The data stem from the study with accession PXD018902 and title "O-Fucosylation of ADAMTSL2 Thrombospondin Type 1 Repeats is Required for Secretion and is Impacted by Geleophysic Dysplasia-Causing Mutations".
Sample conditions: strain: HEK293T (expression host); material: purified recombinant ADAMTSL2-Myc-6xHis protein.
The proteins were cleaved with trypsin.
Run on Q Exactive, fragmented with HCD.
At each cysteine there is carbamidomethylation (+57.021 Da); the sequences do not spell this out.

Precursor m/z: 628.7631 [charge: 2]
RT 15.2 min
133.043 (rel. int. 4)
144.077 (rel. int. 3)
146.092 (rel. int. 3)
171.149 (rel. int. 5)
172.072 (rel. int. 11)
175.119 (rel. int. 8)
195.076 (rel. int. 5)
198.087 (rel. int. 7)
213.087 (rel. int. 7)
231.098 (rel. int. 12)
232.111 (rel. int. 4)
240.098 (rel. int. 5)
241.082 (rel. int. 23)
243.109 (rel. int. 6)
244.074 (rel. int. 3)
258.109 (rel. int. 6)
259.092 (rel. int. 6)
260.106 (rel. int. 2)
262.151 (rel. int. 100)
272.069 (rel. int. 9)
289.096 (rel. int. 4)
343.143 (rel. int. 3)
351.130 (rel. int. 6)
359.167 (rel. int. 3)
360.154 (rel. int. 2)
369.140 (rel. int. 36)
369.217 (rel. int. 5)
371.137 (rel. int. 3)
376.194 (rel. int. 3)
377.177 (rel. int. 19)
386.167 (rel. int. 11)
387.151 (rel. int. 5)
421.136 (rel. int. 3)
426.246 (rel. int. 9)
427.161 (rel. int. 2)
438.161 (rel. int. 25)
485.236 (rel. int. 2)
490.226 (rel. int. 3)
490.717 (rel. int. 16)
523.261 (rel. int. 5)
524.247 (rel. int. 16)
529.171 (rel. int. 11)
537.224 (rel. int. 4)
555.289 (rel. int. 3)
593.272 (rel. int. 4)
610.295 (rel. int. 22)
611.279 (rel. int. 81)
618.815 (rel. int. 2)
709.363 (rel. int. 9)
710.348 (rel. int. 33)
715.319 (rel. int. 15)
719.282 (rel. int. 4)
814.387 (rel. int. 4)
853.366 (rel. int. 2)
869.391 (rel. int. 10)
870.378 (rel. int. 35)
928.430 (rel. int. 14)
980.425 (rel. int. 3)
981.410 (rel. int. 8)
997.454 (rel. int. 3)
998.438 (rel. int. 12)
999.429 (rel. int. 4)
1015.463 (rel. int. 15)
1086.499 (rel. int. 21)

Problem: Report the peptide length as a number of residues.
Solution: Peptide length = 10 residues.

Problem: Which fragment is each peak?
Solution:
175.12  y1 +R
262.15  y2 +S
377.18  y3 +N[+0.9840]
524.25  y4 +F
611.28  y5 +S
710.35  y6 +V
870.38  y7 +C
998.44  y8 +Q
259.09  b2 +EE
387.15  b3 +Q
359.17  y3-H2O
360.15  y3-NH3
593.27  y5-H2O
980.43  y8-H2O
981.41  y8-NH3
490.72  y8-H2O++
241.08  b2-H2O
369.14  b3-H2O
529.17  b4-H2O
231.10  a2
232.11  internal CV-CO
240.10  internal EQ-H2O
258.11  internal EQ
260.11  internal CV
289.10  internal QC
133.04  imm. C(cam)

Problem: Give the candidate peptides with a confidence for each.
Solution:
- EEQCVSFN[+0.9840]SR | 0.99

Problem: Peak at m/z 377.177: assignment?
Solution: m/z 377.177 is due to y3, that is, the last 3 residues (NSR), charge 1+.

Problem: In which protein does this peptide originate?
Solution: ADAMTS-like protein 2 (Adamtsl2, Q7TSK7), residues 114 to 123.

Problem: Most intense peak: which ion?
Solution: The signal at m/z 262.151 corresponds to y2, namely the last 2 residues (SR), charge 1+.

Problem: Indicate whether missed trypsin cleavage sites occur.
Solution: None present.